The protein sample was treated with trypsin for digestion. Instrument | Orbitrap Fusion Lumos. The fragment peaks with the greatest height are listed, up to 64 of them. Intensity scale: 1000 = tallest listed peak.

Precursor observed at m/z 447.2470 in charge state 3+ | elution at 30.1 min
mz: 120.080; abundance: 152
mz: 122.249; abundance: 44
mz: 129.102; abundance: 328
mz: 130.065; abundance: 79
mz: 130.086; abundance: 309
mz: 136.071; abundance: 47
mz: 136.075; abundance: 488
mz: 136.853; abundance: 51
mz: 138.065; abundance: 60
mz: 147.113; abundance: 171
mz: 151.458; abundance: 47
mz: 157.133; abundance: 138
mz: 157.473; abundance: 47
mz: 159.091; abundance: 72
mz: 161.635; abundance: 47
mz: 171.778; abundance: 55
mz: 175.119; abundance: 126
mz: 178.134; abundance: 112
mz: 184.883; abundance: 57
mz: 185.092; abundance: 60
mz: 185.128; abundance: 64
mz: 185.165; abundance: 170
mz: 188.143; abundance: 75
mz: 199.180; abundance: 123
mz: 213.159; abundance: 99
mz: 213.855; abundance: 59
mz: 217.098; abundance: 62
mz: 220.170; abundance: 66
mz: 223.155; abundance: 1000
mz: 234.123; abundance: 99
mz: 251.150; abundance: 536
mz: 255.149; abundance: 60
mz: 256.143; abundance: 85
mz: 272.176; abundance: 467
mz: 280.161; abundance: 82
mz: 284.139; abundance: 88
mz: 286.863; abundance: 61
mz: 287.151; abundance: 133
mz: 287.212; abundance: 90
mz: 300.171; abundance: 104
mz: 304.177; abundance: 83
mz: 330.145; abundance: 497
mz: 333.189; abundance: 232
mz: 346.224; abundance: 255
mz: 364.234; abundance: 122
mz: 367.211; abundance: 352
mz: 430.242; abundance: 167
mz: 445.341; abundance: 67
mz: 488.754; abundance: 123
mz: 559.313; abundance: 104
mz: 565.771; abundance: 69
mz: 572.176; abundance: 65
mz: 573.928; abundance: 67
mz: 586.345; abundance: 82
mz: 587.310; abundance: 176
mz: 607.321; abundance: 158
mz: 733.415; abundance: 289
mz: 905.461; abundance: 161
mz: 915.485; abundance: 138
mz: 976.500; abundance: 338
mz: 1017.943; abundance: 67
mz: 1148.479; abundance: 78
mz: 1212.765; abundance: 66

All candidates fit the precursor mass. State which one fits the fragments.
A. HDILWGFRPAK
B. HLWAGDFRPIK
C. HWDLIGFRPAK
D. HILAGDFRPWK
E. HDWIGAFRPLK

It's D: HILAGDFRPWK.

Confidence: 99%
Peak annotations: F immonium 120.080, y1-H2O+ 129.102, y1-NH3+ 130.086, y1+ 147.113, int. LA-CO 157.133, W immonium 159.091, int. LA 185.128, a2+ 223.155, b2+ 251.150, int. PW-CO 256.143, int. PW 284.139, int. FR 304.177, y2+ 333.189, b3-H2O+ 346.224, b3+ 364.234, y5++ 367.211, y3+ 430.242, y8++ 488.754, y4+ 586.345, int. FRPW 587.310, b6+ 607.321, y5+ 733.415, y7+ 905.461, y8+ 976.500